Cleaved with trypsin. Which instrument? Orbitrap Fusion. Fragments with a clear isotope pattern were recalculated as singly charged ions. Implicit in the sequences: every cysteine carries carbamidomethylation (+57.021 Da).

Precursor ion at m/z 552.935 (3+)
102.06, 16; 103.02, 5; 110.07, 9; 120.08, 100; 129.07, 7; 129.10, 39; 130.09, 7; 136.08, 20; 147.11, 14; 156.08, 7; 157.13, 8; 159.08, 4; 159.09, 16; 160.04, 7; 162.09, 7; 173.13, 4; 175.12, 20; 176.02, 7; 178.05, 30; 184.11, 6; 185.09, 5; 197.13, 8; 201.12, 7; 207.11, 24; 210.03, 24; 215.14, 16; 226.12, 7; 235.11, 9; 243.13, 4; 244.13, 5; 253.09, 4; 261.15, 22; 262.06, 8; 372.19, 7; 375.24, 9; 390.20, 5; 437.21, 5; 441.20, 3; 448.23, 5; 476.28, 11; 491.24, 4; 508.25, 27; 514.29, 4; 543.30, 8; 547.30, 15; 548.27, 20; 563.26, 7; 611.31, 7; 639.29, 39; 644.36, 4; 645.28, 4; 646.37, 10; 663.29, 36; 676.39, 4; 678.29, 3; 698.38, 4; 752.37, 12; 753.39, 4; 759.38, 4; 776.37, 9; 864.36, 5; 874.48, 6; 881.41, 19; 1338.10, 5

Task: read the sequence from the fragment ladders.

Precursor m/z 552.935, charge 3+, neutral mass 1655.783 Da.

Series: y; read from: C-terminus; start: water plus a proton (19.018):
y1 147.11: +128.09 = K
y2 261.15: +114.04 = N
y3 390.20: +129.05 = E
y4 491.24: +101.04 = T
y5 548.27: +57.03 = G
y6 663.29: +115.02 = D
y7 776.37: +113.08 = L/I
Last y -> MH+ (whole peptide): 880.42 = an unresolved gap

b series, reading in from the N-terminus, initial value a proton (1.007):
b(n) 437.21: +436.20 = an unresolved gap
b(n) 508.25: +71.04 = A
b(n) 639.29: +131.04 = M
b(n) 752.37: +113.08 = L/I
b(n) 881.41: +129.04 = E

These steps get as far as [436.20 Da]AMLELDGTENK, leaving the gaps open. Read L as L or I.

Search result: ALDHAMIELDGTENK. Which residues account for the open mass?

Gap 436.20 -> ALDH (436.207)
The whole peptide comes to 1655.782 Da, against 1655.783 measured.

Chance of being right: 0.99
Fragment annotation: 102.06 -> E immonium; 110.07 -> H immonium; 129.10 -> y1-H2O+; 130.09 -> y1-NH3+; 147.11 -> y1+; 157.13 -> a2+; 244.13 -> y2-NH3+; 261.15 -> y2+; 372.19 -> y3-H2O+; 390.20 -> y3+; 437.21 -> b4+; 491.24 -> y4+; 508.25 -> b5+; 548.27 -> y5+; 639.29 -> b6+; 645.28 -> y6-H2O+; 663.29 -> y6+; 752.37 -> b7+; 776.37 -> y7+; 881.41 -> b8+